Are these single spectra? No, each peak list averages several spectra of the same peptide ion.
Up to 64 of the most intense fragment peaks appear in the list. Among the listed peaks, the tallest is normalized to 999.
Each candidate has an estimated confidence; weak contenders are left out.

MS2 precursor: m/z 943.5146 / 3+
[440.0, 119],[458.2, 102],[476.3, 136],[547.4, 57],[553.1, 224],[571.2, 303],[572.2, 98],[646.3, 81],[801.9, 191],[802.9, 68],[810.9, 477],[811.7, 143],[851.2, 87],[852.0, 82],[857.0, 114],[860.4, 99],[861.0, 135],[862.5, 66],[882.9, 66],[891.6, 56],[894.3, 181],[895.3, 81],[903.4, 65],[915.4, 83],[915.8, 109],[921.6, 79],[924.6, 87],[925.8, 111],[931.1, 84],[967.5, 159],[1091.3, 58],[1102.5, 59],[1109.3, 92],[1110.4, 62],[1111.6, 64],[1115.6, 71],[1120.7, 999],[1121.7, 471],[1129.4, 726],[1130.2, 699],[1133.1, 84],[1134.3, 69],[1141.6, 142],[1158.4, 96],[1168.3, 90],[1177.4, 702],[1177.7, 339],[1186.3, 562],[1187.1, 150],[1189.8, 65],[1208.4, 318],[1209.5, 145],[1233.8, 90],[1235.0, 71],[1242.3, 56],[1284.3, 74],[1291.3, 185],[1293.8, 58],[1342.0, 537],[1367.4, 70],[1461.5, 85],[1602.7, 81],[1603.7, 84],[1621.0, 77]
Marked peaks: y4 476.3, y6 646.3, y8 903.4, y12 1367.4, y15++ 810.9, y16++ 860.4, y17++ 924.6, y21++ 1129.4, y22++ 1186.3, b5 458.2, b6 571.2, b9 894.3, b11 1109.3, b12 1208.4, b15 1461.5, b22++ 1141.6, b23++ 1177.4, b25++ 1291.3, b26++ 1342.0, y15-H2O++ 801.9, y17-H2O++ 915.4, b5-H2O 440.0, b6-H2O 553.1, b6 isotope 572.2, b9 isotope 895.3, b11 isotope 1110.4, b12 isotope 1209.5
What it could be:
  SGVTILPLLSQVPGVSFTEQEVADLTK	99%
Modifications: none
Elemental formula: C127H210N30O42
Monoisotopic mass: 2827.5219 Da
Matched intensity: 53%
Backbone bonds with an ion: 13 of 26
Source protein: Malate dehydrogenase (mdh, P61889)

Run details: The sample was prepared from Escherichia coli. Fragmented by CID. Low-resolution MS/MS; allow 0.5 m/z on fragment masses.